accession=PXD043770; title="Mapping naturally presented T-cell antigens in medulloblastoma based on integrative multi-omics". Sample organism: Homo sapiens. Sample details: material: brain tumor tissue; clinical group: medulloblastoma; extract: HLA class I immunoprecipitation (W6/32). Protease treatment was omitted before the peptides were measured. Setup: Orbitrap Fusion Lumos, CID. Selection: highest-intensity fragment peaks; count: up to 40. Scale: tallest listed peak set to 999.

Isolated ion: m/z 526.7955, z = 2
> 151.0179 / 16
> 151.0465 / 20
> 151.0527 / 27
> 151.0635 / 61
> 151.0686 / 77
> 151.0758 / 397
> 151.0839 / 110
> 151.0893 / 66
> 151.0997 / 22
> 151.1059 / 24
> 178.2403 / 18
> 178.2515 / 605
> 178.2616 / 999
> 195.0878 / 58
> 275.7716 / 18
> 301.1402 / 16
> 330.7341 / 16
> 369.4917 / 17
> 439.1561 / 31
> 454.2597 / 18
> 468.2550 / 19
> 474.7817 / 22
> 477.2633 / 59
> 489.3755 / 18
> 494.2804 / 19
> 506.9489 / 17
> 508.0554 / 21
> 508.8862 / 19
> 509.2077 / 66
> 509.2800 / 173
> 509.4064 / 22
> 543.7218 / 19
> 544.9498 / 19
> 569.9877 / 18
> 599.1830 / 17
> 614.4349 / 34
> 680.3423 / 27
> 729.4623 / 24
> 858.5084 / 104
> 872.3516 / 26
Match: GHEDKIRVV, good
Calculated mass: 1051.5774 Da
Explained intensity: 9%
Cleavages seen: 5 of 8
From protein: EH domain-containing protein 2 (EHD2, Q9NZN4)
Protein positions: 209-217
Taxon: Homo sapiens
Precursor neutral mass: 1051.576 Da
Ions assigned: 195.0878 -> b(2); 439.1561 -> b(4); 468.2550 -> b(8)^2; 614.4349 -> y(5); 680.3423 -> b(6); 729.4623 -> y(6); 858.5084 -> y(7)